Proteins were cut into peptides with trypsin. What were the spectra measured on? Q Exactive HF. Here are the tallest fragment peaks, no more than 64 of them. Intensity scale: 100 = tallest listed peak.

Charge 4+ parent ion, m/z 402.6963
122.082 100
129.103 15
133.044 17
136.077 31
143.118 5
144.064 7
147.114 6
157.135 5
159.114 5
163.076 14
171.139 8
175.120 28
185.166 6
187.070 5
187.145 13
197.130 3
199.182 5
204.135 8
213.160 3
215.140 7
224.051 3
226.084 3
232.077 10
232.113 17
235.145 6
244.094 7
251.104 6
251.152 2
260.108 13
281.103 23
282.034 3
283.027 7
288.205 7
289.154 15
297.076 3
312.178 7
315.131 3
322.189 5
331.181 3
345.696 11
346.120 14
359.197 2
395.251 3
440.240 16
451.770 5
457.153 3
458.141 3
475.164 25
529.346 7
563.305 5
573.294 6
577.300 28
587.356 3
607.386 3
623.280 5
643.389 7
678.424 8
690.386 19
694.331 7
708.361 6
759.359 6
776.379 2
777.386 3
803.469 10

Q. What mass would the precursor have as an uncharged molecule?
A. 1606.756 Da, where the mass equals 4 times (m/z − 1.00728).

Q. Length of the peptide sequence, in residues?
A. Its length is 13 residues.

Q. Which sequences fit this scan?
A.
* C[+57.0215]ANEAC[+57.0215]VILHQHR (prob. 0.99)

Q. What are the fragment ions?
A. 577.300 y4+, 175.120 y1+, 475.164 b4+, 690.386 y5+, 133.044 a1+, 440.240 y3+, 289.154 y4++, 346.120 b3+, 345.696 y5++, 803.469 y6+, 232.077 b2+, 312.178 y2+, 451.770 y7++, 458.141 b4-NH3+, 457.153 b4-H2O+, 315.131 internal-ANE

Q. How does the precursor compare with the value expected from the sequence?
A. Using the theoretical m/z of 402.6937, one obtains an error of +6.5 ppm.